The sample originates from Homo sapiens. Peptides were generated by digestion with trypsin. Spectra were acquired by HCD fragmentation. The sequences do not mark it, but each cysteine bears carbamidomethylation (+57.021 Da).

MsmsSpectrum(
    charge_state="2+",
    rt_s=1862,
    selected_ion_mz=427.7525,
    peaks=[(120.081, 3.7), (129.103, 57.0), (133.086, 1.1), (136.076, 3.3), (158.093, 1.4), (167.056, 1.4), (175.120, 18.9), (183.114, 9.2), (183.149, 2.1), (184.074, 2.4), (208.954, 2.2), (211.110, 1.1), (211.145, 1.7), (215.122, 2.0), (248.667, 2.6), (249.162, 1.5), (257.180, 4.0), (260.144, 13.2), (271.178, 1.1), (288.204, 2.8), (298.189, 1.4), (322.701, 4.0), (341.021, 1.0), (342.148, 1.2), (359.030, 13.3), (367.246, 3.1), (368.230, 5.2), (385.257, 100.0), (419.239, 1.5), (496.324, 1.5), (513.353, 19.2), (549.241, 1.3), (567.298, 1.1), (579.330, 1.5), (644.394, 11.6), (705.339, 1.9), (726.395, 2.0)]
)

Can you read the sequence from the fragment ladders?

For the precursor at m/z 427.7525 in charge state 2+, the neutral mass is 853.490 Da.

Series: y; read from: C-terminus; start: water plus a proton (19.018):
y1 175.120: +156.102 = R
y2 288.204: +113.084 = L/I
y3 385.257: +97.053 = P
y4 513.353: +128.096 = K
y5 644.394: +131.041 = M
Subtract the last y ion from the whole peptide (MH+): 210.10 = unidentified residues

The b series is read from the N-terminus and starts from a proton (1.007):
b(n) 211.110: +210.103 = unidentified residues
b(n) 342.148: +131.038 = M
b(n) 567.298: +225.150 = perhaps K + P (order unknown)
Mass difference, last b ion to MH+ minus H2O: 269.19 = perhaps L/I + R (order unknown)

So far the sequence reads [gap 210.103]MKPLR, with masses in place of the unread parts. Leu and Ile weigh the same, so both are written L.

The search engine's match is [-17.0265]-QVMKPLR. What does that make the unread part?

210.103 = [-17.0265]-QV (calculated 210.100)
The whole peptide comes to 853.484 Da, against 853.490 measured.

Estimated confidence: 0.99
Peak identities:
158.093: y1-NH3
175.120: y1
183.114: a2
183.149: internal-PL-CO
211.110: b2
211.145: internal-PL
248.667: y4-NH3 2+
257.180: y4 2+
260.144: internal-MK
271.178: y2-NH3
288.204: y2
322.701: y5 2+
342.148: b3
367.246: y3-H2O
368.230: y3-NH3
385.257: y3
419.239: precursor-NH3 2+
496.324: y4-NH3
513.353: y4
567.298: b5
644.394: y5